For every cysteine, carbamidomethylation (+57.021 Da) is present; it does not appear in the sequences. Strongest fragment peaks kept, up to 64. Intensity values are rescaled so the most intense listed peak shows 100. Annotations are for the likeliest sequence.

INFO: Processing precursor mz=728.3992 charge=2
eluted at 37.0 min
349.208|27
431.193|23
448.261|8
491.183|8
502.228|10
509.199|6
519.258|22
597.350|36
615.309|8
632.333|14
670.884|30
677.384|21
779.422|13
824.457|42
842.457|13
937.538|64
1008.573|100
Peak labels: nothing assigned
ID: no confident match
Observed mass: 1454.784 Da

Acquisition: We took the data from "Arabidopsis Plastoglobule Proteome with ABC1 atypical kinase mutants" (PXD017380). The sample was sourced from Arabidopsis thaliana. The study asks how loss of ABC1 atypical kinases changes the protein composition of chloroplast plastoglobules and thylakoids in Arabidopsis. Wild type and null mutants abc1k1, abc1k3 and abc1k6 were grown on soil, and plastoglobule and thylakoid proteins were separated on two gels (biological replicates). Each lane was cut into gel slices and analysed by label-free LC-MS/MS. Sample details: strain: Col-0; time: 2.5 weeks growth; medium: soil, 16 hour photoperiod. For digestion, trypsin was used. What were the spectra measured on? Q Exactive.